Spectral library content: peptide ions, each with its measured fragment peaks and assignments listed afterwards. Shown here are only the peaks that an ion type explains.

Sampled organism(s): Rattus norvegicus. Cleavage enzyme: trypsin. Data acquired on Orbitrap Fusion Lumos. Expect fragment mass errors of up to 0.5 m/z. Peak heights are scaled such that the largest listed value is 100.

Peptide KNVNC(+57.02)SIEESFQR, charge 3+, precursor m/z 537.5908
303.32 26 "y2";
398.41 31 "y6^2+";
408.91 49 "b7^2+";
450.38 46 "y3";
473.58 100 "b8^2+";
581.50 59 "b10^2+";
645.99 23 "b11-18^2+";
666.37 50 "y5";
703.39 30 "b6";
719.17 49 "b12^2+";
777.47 23 "y6-18";
795.42 74 "y6";
796.42 43 "y6 isotope";
816.47 46 "b7"
Confidence in the match: high, 99%

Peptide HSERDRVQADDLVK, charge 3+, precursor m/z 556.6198
359.28 12 "y3";
437.54 9 "b11^3+";
474.30 9 "y4";
550.90 31 "p-18^3+";
598.06 28 "b10^2+";
625.38 6 "b5";
655.54 77 "b11^2+";
658.10 15 "y11^2+";
712.11 57 "b12^2+";
752.58 11 "b13-18^2+";
761.63 100 "b13^2+"
Confidence in the match: high, 99%